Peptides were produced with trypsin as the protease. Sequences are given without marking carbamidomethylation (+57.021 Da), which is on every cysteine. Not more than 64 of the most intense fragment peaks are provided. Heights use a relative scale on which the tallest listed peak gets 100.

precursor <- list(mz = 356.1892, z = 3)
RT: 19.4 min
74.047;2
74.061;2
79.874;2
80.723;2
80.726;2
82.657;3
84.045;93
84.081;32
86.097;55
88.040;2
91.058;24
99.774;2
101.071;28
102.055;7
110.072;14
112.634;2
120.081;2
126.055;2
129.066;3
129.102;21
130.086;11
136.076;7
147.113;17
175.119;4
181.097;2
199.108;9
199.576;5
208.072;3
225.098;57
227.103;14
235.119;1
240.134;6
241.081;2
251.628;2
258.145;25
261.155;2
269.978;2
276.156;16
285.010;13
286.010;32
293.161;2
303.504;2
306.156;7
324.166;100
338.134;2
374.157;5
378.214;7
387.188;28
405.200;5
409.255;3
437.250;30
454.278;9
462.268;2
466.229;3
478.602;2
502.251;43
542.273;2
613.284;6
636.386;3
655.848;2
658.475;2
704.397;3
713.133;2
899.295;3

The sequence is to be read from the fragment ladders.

The precursor has m/z 356.1892 and charge 3+, which gives a neutral mass of 1065.546 Da.

y series, C-terminal residue first, counted from water plus a proton (19.018):
y1 147.113: +128.095 = K
y2 276.156: +129.043 = E
y3 405.200: +129.044 = E
y4 502.251: +97.051 = P
Step from the last y ion to MH+: 564.30 = a gap (residues unknown)

In the b series, reading runs from the N-terminus and begins at a proton (1.007):
b2 225.098: +224.091 = maybe H + S; order not shown
b3 324.166: +99.068 = V
b4 437.250: +113.084 = L/I

The complement of y 502.251 lies 128.06 from b 437.250: Q

Putting the steps together: [gap 224.091]VLQPEEK. This is not a full sequence. Leu and Ile weigh the same, so both are written L.

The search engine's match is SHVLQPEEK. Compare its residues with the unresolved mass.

The gap of 224.091 is SH, calculated 224.091.
Calculated mass 1065.545 Da; observed 1065.546 Da.

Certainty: 0.99
Matched peaks:
74.061: y_1^2
84.045: imm(E-H2O)
84.081: imm(K-NH3)
86.097: imm(L/I)
101.071: imm(Q)
102.055: imm(E)
110.072: imm(H)
129.102: y_1-H2O
130.086: y_1-NH3
147.113: y_1
199.108: int. PE-CO
225.098: b_2
227.103: int. PE
251.628: y_4^2
258.145: y_2-H2O
276.156: y_2
306.156: b_3-H2O
324.166: b_3
387.188: y_3-H2O
405.200: y_3
409.255: a_4
437.250: b_4
502.251: y_4
613.284: y_5-NH3